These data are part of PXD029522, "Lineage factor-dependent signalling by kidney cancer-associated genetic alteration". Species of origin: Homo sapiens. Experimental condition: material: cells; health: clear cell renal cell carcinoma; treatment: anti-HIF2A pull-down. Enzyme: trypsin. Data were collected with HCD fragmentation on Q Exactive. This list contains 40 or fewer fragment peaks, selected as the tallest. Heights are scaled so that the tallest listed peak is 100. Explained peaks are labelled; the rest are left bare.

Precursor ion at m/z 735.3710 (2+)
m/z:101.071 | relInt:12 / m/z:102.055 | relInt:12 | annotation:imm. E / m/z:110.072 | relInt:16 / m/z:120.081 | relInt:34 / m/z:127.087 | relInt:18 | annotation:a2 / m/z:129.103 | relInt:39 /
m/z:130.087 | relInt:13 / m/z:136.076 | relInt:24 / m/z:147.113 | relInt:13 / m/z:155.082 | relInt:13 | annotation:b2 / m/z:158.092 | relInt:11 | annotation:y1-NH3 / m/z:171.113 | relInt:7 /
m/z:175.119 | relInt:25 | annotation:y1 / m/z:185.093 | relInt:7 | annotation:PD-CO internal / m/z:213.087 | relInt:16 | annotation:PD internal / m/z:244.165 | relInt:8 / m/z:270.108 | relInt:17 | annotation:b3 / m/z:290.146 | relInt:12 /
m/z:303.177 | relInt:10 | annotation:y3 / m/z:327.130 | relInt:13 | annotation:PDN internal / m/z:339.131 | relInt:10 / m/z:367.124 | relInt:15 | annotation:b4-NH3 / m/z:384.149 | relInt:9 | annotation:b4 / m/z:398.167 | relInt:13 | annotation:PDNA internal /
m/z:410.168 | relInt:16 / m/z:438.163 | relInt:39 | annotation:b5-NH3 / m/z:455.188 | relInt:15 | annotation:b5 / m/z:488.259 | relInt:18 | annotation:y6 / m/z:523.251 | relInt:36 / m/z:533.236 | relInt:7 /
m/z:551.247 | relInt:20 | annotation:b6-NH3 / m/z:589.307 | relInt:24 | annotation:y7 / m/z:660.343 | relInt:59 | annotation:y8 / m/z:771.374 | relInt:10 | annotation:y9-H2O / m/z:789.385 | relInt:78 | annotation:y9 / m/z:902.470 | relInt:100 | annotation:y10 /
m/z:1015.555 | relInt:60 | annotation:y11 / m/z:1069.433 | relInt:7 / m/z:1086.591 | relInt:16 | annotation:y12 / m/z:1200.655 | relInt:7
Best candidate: GPDNALLEATGGAAGR
Estimated probability: 99%
Other possibilities: none found
Bonds covered: 11 of 15
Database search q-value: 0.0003
Neutral mass: 1468.727 Da